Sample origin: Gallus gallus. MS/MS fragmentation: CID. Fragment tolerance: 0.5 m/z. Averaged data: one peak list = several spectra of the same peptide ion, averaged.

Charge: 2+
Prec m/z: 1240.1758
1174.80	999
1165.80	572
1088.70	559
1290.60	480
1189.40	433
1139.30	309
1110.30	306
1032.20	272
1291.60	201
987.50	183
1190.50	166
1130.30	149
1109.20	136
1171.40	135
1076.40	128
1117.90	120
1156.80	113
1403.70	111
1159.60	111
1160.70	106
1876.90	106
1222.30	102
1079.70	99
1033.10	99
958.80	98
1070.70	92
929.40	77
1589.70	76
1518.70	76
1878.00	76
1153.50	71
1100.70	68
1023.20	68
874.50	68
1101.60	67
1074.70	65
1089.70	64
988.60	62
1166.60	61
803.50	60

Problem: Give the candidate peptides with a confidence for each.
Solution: FLPISSSSAADIPVHIQIDAITAL
Assignment confidence: confident

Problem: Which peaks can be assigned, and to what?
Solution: y(12) (1290.60), y(13) (1403.70), y(14) (1518.70), y(15) (1589.70), y(17)(2+) (874.50), y(22)(2+) (1110.30), b(11) (1076.40), b(12) (1189.40), b(18) (1876.90), b(20)(2+) (1032.20), b(21)(2+) (1088.70), b(22)(2+) (1139.30), b(23)(2+) (1174.80), b(12)-18 (1171.40), b(12) 13C (1190.50), y(12) 13C (1291.60), b(18) 13C (1878.00)